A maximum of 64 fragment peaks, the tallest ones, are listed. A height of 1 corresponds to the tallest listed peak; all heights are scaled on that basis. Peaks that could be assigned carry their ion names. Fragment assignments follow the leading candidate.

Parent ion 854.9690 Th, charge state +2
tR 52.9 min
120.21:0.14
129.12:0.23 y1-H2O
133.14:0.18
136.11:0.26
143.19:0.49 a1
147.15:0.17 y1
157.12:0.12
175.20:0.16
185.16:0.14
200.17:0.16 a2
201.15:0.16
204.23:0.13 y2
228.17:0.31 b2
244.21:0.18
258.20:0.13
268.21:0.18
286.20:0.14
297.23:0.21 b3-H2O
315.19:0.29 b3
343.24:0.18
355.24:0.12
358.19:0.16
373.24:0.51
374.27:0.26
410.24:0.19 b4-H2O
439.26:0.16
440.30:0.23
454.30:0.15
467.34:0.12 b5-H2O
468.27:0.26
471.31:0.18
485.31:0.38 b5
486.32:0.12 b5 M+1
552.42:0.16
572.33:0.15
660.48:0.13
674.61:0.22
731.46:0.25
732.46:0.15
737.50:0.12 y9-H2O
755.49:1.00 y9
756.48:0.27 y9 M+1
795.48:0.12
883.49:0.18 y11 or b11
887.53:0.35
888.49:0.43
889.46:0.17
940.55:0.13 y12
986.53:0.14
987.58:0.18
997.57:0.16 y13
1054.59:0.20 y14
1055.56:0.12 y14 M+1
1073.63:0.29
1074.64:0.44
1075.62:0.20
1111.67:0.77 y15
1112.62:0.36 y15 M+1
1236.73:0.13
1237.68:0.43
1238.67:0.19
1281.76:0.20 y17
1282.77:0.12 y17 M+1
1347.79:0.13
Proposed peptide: (+57.02)-LGSLGIGGGGGAPGGGGLLGK (low)

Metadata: Derived from Exaiptasia diaphana. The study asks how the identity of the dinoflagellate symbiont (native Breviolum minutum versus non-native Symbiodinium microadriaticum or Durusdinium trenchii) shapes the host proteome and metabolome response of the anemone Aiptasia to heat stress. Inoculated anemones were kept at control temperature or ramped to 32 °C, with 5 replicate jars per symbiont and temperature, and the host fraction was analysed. Sample conditions: material: host tissue fraction (symbionts removed). Enzyme used for proteolysis: trypsin. MS/MS on Orbitrap Fusion Lumos, fragmentation by HCD. Fragment masses are of low resolution, good to about 0.5 m/z.